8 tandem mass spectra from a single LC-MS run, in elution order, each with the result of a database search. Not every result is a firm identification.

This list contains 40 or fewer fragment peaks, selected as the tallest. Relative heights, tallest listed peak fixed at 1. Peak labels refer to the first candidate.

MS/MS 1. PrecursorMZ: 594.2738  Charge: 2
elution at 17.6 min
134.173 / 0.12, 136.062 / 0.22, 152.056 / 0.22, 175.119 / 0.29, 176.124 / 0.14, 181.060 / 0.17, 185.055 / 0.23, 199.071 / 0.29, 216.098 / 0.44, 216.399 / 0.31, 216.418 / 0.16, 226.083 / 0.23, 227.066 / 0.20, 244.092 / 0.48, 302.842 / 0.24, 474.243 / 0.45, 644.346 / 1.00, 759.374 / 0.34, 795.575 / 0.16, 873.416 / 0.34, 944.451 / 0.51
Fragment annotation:
y1	175.119
a2	216.098
b2-H2O	226.083
b2-NH3	227.066
b2	244.092
y4	474.243
y6	644.346
y7	759.374
y8	873.416
y9	944.451
Match: NEANN[Deamidated]GLANNR, high, 99%
Calculated monoisotopic mass: 1186.5327 Da
Cleavages seen: 6 of 10
Species: Proteus mirabilis
Neutral mass: 1186.533 Da

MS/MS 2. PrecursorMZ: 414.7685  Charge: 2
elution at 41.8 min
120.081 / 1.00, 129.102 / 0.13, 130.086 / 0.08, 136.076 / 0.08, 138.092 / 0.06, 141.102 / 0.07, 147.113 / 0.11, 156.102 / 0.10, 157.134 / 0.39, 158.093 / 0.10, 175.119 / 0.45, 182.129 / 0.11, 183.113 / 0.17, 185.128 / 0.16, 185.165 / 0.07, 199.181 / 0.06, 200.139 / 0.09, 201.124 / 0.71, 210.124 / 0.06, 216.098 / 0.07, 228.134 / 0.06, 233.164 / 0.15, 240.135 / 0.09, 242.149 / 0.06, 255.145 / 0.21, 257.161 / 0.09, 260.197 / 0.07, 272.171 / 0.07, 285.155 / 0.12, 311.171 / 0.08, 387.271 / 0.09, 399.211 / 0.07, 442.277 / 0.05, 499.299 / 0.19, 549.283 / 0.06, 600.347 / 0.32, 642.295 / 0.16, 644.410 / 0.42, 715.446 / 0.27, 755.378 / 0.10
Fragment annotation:
a2	157.134
y1-NH3	158.093
y1	175.119
b2	185.128
int. AGS	216.098
b3	242.149
y2-NH3	257.161
b4-H2O	311.171
y3	387.271
y6	644.410
y7	715.446
Match: LAGSIIVR, high, 98%
Calculated monoisotopic mass: 827.5229 Da
Cleavages seen: 5 of 7
Species: Proteus mirabilis
Neutral mass: 827.522 Da

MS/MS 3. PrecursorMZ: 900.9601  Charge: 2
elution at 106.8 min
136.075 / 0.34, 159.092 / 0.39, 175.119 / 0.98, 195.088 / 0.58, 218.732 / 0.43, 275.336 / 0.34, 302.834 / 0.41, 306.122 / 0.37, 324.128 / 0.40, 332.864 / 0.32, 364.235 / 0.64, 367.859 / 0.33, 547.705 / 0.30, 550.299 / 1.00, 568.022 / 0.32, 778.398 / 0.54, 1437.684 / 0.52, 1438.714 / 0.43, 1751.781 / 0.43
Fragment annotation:
y1	175.119
int. HG	195.088
int. HGE-H2O	306.122
int. HGE	324.128
b3	364.235
b5	550.299
y13	1437.684
Match: LIHGEVTASDIDIFDR, fairly high, 90%
Calculated monoisotopic mass: 1799.9054 Da
Cleavages seen: 3 of 15
Species: Proteus mirabilis
Neutral mass: 1799.906 Da

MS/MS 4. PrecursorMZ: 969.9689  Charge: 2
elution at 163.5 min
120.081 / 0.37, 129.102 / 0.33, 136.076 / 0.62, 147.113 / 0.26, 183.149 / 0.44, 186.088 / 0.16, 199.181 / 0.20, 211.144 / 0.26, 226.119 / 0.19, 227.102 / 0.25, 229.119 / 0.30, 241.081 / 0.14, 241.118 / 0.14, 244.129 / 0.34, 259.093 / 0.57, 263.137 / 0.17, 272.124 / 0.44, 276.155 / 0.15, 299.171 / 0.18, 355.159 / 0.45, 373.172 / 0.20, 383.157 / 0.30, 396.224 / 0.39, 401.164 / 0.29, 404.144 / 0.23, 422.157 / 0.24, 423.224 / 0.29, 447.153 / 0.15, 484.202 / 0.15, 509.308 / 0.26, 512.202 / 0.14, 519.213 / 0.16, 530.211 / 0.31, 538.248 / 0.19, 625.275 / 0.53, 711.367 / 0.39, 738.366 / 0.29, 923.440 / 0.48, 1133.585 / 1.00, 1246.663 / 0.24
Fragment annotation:
imm. F	120.081
y1-H2O	129.102
imm. Y	136.076
y1	147.113
int. LP-CO	183.149
int. GQ	186.088
int. LP	211.144
int. VE	229.119
int. EE-H2O	241.081
a3	244.129
int. EE	259.093
b3	272.124
y2	276.155
int. IGQ	299.171
a4	373.172
b4-H2O	383.157
int. PIGQ	396.224
b4	401.164
int. EEY-H2O	404.144
int. EEY	422.157
y3	423.224
int. PIGQL	509.308
b5-H2O	512.202
b5	530.211
y4	538.248
y5	625.275
y6	738.366
y8	923.440
y10	1133.585
y11	1246.663
Match: N[Deamidated]GVEEYLPIGQLSDFEK, high, 98%
Calculated monoisotopic mass: 1937.9258 Da
Cleavages seen: 12 of 16
Species: Proteus mirabilis
Neutral mass: 1937.923 Da

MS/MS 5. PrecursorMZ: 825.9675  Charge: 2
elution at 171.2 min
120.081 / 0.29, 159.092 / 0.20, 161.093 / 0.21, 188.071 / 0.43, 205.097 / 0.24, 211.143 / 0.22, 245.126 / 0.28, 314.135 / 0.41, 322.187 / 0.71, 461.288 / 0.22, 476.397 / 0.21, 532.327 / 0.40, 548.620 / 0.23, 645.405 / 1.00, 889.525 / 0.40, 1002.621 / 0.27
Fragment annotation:
imm. F	120.081
imm. W	159.092
y1	205.097
int. PI	211.143
int. PF	245.126
b3	322.187
int. HPII	461.288
b5	532.327
b6	645.405
b8	889.525
b9	1002.621
Match: LAHPIIPFITETIW, fairly high, 90%
Calculated monoisotopic mass: 1649.9181 Da
Cleavages seen: 6 of 13
Species: Proteus mirabilis
Neutral mass: 1649.920 Da

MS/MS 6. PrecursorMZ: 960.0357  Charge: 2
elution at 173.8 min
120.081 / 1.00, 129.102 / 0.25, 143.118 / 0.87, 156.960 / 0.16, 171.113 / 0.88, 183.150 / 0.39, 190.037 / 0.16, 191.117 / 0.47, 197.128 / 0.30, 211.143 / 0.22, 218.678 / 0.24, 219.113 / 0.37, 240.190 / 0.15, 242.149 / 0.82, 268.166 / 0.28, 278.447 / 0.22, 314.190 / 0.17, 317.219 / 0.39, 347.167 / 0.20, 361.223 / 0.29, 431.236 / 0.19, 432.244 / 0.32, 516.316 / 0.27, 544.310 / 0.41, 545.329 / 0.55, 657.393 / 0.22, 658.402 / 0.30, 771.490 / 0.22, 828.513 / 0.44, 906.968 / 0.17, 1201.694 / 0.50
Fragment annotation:
imm. F	120.081
y1-H2O	129.102
a2	143.118
b2	171.113
int. PI-CO	183.150
int. AF-CO	191.117
int. PI	211.143
int. AF	219.113
b3	242.149
y3	317.219
y4	432.244
int. PIYGL	544.310
y5	545.329
int. PIYGLI	657.393
y6	658.402
y7	771.490
y8	828.513
Match: GLAFASGNPIYGLILN[Deamidated]GLK, fairly high, 90%
Calculated monoisotopic mass: 1918.0564 Da
Cleavages seen: 8 of 18
Species: Proteus mirabilis
Neutral mass: 1918.057 Da

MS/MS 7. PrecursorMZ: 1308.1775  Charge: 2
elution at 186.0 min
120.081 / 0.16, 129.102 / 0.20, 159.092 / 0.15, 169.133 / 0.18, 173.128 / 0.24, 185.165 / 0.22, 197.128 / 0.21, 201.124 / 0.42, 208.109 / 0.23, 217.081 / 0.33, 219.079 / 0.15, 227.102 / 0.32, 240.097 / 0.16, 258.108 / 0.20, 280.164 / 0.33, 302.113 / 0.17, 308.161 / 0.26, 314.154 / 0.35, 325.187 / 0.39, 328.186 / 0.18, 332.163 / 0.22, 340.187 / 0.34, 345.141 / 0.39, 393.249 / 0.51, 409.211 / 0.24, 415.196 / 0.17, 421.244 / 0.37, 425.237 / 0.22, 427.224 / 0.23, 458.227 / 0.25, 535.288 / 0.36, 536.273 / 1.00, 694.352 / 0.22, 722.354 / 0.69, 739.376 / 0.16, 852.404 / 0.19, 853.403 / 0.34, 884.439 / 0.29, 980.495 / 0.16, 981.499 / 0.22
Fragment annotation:
imm. W	159.092
b2-H2O	208.109
b3-NH3	308.161
int. LMS-H2O	314.154
b3	325.187
int. VID	328.186
int. LMS	332.163
int. PEL	340.187
int. SEQ	345.141
int. IDW	415.196
b4-NH3	421.244
int. PVID	425.237
int. LSEQ	458.227
b5-H2O	535.288
b5-NH3	536.273
b6-NH3	722.354
b6	739.376
b7-H2O	852.404
b7-NH3	853.403
b8-H2O	980.495
b8-NH3	981.499
Match: QPVIDWMKPELSLSEQILMSLSA, low, 60%
Neutral mass: 2614.340 Da

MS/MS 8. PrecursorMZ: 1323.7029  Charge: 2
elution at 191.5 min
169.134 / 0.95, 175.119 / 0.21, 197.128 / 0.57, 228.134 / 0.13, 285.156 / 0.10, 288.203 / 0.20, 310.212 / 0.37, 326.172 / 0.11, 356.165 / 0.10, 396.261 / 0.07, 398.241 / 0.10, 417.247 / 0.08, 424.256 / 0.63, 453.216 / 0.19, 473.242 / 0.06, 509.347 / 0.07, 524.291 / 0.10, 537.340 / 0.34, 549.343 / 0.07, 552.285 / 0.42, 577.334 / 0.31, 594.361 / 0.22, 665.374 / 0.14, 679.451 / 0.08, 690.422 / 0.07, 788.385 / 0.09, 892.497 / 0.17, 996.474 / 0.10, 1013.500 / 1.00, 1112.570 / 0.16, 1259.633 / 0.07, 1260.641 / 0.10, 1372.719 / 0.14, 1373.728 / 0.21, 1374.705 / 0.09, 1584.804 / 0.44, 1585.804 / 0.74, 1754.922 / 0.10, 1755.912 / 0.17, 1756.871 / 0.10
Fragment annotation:
y1	175.119
int. NLG	285.156
y2	288.203
int. LVP	310.212
int. LPD	326.172
b3	356.165
int. LNLG	398.241
y3	417.247
int. PVLN	424.256
b4	453.216
int. PDLF	473.242
a5	524.291
int. PVLNL	537.340
b5	552.285
int. PVLNLG	594.361
b6	665.374
y7	788.385
b8	892.497
y9-NH3	996.474
y9	1013.500
y10	1112.570
y11	1259.633
y11 isotope	1260.641
y12	1372.719
y12 isotope	1373.728
y14	1584.804
y14 isotope	1585.804
y16	1754.922
y16 isotope	1755.912
Match: C[Pyro-carbamidomethyl]LVPVLNLGLPDLFVPQGGQEEIR, medium, 70%
Neutral mass: 2645.391 Da

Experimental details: The study's record names Candida albicans and Proteus mirabilis HI4320. The sample: strain: HI4320; medium: KBM cell culture medium; treatment: none (unconditioned medium); time: 5 h. The protein sample was treated with trypsin for digestion. Analysis was carried out on Q Exactive HF.